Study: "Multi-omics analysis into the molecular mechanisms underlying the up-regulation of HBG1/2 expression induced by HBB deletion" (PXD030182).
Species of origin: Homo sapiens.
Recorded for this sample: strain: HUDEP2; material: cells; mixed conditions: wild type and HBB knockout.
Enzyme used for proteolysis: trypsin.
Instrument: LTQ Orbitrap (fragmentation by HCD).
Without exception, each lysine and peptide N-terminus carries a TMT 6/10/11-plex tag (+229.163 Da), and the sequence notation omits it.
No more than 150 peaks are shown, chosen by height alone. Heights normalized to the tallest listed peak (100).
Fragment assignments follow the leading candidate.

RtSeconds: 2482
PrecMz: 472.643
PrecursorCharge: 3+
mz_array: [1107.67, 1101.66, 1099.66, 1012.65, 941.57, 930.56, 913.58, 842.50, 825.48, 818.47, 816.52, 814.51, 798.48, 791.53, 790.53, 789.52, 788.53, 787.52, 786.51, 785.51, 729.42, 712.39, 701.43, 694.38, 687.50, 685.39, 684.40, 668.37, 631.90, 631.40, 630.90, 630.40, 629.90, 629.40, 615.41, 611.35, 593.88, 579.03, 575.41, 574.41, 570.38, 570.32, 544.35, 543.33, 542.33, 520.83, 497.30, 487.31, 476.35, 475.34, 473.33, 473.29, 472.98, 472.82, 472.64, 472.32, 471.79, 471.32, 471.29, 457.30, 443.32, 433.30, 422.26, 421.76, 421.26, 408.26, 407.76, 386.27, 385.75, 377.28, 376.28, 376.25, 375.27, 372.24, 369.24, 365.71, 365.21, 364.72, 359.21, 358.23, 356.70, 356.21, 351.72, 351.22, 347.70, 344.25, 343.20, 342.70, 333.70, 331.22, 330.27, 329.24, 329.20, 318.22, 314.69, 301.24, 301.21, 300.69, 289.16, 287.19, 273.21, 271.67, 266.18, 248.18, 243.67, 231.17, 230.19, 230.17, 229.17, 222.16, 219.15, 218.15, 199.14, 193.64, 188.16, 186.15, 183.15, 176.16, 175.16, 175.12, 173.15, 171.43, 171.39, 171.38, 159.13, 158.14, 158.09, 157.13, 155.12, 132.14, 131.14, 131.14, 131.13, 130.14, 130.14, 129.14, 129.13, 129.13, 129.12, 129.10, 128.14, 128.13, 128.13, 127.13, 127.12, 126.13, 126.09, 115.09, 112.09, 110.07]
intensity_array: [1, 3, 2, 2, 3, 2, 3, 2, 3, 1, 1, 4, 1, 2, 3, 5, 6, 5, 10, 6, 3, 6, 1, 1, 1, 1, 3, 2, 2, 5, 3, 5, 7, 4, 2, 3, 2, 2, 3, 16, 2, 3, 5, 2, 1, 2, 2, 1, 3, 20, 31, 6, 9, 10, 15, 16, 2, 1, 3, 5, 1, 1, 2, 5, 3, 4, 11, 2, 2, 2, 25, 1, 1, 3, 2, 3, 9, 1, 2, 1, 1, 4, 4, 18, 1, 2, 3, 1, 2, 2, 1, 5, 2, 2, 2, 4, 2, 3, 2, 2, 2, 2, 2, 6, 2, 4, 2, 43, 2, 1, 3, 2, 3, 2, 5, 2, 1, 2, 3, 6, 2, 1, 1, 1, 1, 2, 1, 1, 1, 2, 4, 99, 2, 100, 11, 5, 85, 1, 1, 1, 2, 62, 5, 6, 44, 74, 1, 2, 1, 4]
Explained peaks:
mz,ion
112.09,immonium R-17
126.13,reporter
127.12,reporter
127.13,reporter
128.13,reporter
128.13,reporter
128.14,reporter
129.13,reporter
129.13,reporter
129.14,reporter
130.14,reporter
130.14,reporter
131.13,reporter
131.14,reporter
131.14,reporter
132.14,reporter M+1
193.64,b1(2+)
230.17,intact tag
231.17,intact tag M+1
314.69,b3(2+)
344.25,y4(2+)
356.21,b4-18(2+)
356.70,b4-17(2+)
365.21,b4(2+)
365.71,b4(2+) M+1
376.28,y1
377.28,y1 M+1
386.27,b1
421.76,b5(2+)
422.26,b5(2+) M+1
472.64,p(3+)
472.98,p(3+) M+1
475.34,y2
476.35,y2 M+1
497.30,b2-17
520.83,b7(2+)
574.41,y3
575.41,y3 M+1
611.35,b3-17
687.50,y4
701.43,a4
712.39,b4-17
729.42,b4
814.51,a5
825.48,b5-17
842.50,b5
913.58,a6
941.57,b6
Interpretation: RQNTIVVK
P(correct): 0.99
Other candidates: nothing close
Modifications: only the fixed ones
Bonds covered: 6 of 7
Species: Homo sapiens